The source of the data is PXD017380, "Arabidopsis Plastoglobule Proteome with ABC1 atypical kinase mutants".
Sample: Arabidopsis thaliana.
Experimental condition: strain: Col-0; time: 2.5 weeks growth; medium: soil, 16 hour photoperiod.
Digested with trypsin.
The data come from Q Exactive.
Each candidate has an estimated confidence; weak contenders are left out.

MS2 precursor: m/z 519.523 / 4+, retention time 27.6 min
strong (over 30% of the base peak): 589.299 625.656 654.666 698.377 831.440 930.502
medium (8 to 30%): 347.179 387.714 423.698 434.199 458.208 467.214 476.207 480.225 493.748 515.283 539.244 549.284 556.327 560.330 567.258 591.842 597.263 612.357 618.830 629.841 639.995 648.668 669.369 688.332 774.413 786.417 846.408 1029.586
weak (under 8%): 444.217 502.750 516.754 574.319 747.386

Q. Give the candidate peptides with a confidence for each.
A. LSGGDHIHAGTVVGK(+57.02)LEGDR 0.90

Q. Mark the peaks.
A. y4 = 476.207 | y5 = 589.299 | y6 = 774.413 | y6^2+ = 387.714 | y7 = 831.440 | y8 = 930.502 | y9 = 1029.586 | y9^2+ = 515.283 | y12^2+ = 629.841 | y13^2+ = 698.377 | y18^3+ = 625.656 | y19^3+ = 654.666 | b6 = 567.258 | y4-H2O = 458.208

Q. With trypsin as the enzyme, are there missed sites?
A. There are none.

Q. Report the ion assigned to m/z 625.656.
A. m/z: 625.656 | Ion: y18^3+ | Description: the last 18 residues (GGDHIHAGTVVGKLEGDR), charge 3+